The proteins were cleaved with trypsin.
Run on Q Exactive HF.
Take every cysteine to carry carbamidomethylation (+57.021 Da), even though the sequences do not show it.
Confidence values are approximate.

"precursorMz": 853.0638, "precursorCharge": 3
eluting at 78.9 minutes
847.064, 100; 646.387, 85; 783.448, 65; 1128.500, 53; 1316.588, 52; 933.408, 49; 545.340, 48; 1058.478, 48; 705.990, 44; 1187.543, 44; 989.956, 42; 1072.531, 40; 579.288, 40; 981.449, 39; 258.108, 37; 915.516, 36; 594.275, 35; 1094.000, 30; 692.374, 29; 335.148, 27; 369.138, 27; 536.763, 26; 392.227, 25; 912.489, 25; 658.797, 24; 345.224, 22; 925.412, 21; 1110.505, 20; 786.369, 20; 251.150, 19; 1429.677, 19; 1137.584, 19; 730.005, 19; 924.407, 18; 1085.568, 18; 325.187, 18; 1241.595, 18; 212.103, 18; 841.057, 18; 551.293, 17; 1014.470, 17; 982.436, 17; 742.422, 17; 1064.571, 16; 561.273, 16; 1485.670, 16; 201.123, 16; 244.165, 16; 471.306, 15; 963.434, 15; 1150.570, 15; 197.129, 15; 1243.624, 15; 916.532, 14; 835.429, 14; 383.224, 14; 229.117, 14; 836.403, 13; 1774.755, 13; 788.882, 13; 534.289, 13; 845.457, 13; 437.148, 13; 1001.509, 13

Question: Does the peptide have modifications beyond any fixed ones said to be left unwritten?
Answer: The answer is no.

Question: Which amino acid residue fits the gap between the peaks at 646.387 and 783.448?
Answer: The separation is 137.061, consistent with histidine (H) at residue mass 137.059.

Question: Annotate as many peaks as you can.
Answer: [(345.22, "y3 +AVR"), (545.34, "y5 +SL"), (646.39, "y6 +T"), (783.45, "y7 +H"), (392.23, "y7++"), (912.49, "y8 +E"), (1072.53, "y9 +C"), (536.76, "y9++"), (1187.54, "y10 +D"), (594.28, "y10++"), (1316.59, "y11 +E"), (658.80, "y11++"), (1429.68, "y12 +I"), (788.88, "y13++ +F"), (933.41, "y15++ +CE"), (989.96, "y16++ +L"), (1058.48, "y17++ +H"), (1094.00, "y18++ +A"), (786.37, "y20+++ +GL"), (258.11, "b3 +EAG"), (579.29, "b6 +LAH"), (692.37, "b7 +L"), (981.45, "b9 +CE"), (1128.50, "b10 +F"), (1241.60, "b11 +I"), (1485.67, "b13 +ED"), (1774.76, "b15 +CE"), (383.22, "y7-H2O++"), (924.41, "y15-H2O++"), (561.27, "b6-H2O"), (963.43, "b9-H2O"), (1110.51, "b10-H2O"), (551.29, "a6"), (847.06, "precursor-H2O+++"), (201.12, "SL internal"), (251.15, "HL internal"), (437.15, "CEF internal")]

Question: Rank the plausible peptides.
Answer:
* EAGLAHLCEFIEDCEHTSLAVR - 99%